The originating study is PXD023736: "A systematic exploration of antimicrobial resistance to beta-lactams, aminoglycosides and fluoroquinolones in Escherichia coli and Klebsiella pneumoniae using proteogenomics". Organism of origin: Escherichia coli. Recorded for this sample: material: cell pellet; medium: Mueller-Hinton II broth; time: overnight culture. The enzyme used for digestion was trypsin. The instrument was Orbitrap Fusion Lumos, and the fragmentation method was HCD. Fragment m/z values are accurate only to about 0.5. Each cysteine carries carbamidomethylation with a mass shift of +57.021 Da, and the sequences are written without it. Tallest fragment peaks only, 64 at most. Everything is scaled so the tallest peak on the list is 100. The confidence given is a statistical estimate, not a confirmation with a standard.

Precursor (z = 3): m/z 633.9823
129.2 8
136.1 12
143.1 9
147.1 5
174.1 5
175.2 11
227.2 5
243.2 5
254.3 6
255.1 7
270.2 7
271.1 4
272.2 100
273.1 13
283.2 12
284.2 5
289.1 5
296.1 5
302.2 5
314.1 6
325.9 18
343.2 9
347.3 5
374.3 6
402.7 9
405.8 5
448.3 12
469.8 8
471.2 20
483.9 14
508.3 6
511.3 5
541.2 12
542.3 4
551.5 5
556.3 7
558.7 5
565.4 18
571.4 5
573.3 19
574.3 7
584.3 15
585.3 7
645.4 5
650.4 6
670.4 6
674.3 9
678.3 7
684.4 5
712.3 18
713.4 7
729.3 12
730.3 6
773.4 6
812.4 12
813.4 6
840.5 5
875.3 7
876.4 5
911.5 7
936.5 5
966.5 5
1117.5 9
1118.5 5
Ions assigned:
129.2 a(1)
175.2 y(1)
255.1 y(2)-NH3
272.2 y(2)
343.2 b(3)
471.2 b(4)
541.2 y(5)
542.3 y(5) M+1
556.3 a(5)
584.3 b(5)
585.3 b(5) M+1
670.4 y(6)
684.4 a(6)
712.3 b(6)
713.4 b(6) M+1
729.3 b(13) 2+
840.5 y(8)
911.5 y(9)
1117.5 b(10)
1118.5 b(10) M+1
Top candidate: RADQIQW(+3.99)SAGIEPGDPR (confidence 85%); none of these (confidence 15%)
Molecular formula: C80H126N26O28; Calculated mass: 1898.9235 Da; Matched intensity: 45%; Protein match: Isocitrate lyase (aceA, P0A9G6); Organism: Escherichia coli; Stretches of unproven order: R1-D3, W7-S8, G14-D15